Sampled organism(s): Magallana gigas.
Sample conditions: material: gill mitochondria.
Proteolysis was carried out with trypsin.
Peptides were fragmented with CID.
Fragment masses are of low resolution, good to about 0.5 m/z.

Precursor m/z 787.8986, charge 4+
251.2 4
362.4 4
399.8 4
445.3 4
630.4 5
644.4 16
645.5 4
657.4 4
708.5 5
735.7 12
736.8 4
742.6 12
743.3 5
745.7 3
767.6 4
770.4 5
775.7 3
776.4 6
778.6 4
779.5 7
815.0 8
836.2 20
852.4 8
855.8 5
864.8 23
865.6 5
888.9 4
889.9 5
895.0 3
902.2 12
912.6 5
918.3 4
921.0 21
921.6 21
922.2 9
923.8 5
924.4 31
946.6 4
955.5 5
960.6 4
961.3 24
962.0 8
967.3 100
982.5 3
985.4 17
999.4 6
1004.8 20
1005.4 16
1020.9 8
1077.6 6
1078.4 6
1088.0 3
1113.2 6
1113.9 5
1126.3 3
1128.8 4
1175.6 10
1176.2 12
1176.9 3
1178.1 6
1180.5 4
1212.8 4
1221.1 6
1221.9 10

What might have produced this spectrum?
1. HLESQLSEANAKIEEANRQIQDLNNQR	0.99

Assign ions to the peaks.
b2: 251.2
y5: 644.4
y5 iso1: 645.5
b6: 708.5
y12(2+): 735.7
y19(3+): 742.6
b22(3+): 836.2
y22(3+): 852.4
y14(2+): 864.8
y15(2+): 921.0
b8: 924.4
y25(3+): 967.3
y8-H2O: 982.5
y16(2+): 985.4
y26(3+): 1004.8
y17(2+): 1020.9
y18(2+): 1077.6
y19(2+): 1113.2
y9: 1128.8
b11: 1180.5
y21(2+): 1221.1